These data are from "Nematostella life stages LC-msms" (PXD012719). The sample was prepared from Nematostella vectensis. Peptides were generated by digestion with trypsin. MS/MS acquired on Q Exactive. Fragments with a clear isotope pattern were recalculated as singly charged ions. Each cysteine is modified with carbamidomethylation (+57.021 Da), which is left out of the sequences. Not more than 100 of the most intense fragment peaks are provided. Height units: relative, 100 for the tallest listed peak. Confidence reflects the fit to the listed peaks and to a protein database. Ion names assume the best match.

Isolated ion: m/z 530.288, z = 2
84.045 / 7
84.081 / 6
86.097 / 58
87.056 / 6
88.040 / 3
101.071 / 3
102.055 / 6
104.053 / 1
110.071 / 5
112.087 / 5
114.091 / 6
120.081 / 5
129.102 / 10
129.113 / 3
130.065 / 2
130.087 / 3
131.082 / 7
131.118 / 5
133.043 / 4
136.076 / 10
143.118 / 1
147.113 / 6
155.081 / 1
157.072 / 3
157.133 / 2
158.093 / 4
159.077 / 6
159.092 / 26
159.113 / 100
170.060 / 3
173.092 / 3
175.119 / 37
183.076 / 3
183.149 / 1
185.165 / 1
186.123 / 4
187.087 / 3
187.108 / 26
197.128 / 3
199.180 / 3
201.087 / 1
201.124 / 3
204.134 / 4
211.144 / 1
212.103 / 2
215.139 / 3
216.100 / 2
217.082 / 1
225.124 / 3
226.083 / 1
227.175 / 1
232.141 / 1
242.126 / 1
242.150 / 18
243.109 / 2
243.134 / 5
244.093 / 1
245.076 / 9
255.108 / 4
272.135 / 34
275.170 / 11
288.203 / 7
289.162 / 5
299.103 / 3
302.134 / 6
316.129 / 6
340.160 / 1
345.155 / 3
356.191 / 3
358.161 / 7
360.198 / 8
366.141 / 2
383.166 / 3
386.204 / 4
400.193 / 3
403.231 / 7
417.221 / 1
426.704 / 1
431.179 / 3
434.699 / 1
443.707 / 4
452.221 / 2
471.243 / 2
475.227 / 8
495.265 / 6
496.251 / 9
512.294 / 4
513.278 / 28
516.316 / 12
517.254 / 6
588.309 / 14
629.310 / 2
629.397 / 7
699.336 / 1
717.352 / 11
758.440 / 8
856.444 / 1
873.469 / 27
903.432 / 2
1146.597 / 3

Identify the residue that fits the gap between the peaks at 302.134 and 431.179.
Gap 129.045: glutamate (E), residue mass 129.043.

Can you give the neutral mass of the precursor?
Taking the proton mass 1.00728 off the m/z and then multiplying by 2 gives 1058.561 Da.

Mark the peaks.
- y1 +K, 147.113
- y2 +G, 204.134
- y3 +A, 275.170
- y4 +Q, 403.231
- y5 +I, 516.316
- y6 +I, 629.397
- y7 +E, 758.440
- y8 +D, 873.469
- b2 +SV, 187.108
- b3 +D, 302.134
- b4 +E, 431.179
- b8, 856.444
- y1-H2O, 129.102
- y1-NH3, 130.087
- y2-H2O, 186.123
- y4-NH3, 386.204
- a2, 159.113
- DEI internal, 358.161
- DEII internal, 471.243
- imm(E-H2O), 84.045
- imm(K-NH3), 84.081
- imm(L/I), 86.097
- imm(D), 88.040
- imm(Q), 101.071
- imm(E), 102.055

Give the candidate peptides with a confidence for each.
{"SVDEIIQAGK": "firm, 99%"}

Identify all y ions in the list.
y1, y2, y3, y4, y5, y6, y7 and y8.

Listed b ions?
b2, b3, b4 and b8.

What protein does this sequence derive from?
Large ribosomal subunit protein P2 (NEMVEDRAFT_v1g160310, A7RLY2), residues 50 to 59.

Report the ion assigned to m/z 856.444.
The ion b8 accounts for m/z 856.444: the first 8 residues (SVDEIIQA), charge 1+.